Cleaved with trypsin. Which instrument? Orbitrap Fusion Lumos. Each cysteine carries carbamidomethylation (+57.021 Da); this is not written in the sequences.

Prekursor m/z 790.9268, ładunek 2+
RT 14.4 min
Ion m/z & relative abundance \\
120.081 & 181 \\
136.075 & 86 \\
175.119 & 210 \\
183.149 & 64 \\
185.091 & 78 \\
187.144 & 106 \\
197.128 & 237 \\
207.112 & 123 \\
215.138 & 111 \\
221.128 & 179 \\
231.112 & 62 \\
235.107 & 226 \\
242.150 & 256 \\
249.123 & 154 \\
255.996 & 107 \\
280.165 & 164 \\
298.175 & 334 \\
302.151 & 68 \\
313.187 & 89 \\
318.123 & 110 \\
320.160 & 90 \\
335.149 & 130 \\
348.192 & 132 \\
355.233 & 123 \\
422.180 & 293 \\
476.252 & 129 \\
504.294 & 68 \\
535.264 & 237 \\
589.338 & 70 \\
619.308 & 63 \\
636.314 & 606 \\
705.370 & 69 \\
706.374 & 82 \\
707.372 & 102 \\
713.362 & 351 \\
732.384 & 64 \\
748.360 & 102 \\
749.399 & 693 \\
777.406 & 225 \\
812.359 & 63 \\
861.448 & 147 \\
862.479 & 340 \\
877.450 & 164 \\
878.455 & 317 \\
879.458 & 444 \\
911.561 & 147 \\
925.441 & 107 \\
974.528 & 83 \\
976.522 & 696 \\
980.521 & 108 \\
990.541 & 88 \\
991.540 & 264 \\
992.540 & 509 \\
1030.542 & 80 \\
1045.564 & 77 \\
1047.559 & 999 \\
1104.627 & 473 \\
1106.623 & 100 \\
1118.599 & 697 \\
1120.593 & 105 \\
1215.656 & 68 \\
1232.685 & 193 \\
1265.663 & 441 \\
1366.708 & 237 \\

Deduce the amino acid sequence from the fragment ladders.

The precursor's neutral mass is 1579.839 Da, given m/z 790.9268 and charge 2+.

Starting from water plus a proton (19.018), the y series reads from the C-terminus:
y1 175.119: +156.101 = R
y2 335.149: +160.030 = C(+57.02)
y3 422.180: +87.031 = S
y4 535.264: +113.084 = L/I
y5 636.314: +101.050 = T
y6 749.399: +113.085 = L/I
y7 862.479: +113.080 = L/I
y8 976.522: +114.043 = N
y9 1047.559: +71.037 = A
y10 1118.599: +71.040 = A
y11 1265.663: +147.064 = F
y12 1366.708: +101.045 = T
Subtract the last y ion from the whole peptide (MH+): 214.14 = possibly L/I + T (order not shown)

Putting the steps together: <214.14>TFAANLLTLSCR. This is not a full sequence. L is written for L/I.

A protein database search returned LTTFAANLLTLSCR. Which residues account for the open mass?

214.14: LT, 214.132 by calculation
Peptide mass: 1579.839 Da (calculated).

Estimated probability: 99%
Marked peaks: 120.08 F immonium, 175.12 y1, 187.14 a2, 197.13 b2-H2O, 215.14 b2, 221.13 int. TF-CO, 231.11 int. TF-H2O, 249.12 int. TF, 298.18 b3-H2O, 302.15 int. TFA-H2O, 318.12 y2-NH3, 320.16 int. TFA, 335.15 y2, 422.18 y3, 535.26 y4, 636.31 y5, 749.40 y6, 862.48 y7, 976.52 y8, 1030.54 y9-NH3, 1047.56 y9, 1118.60 y10, 1265.66 y11, 1366.71 y12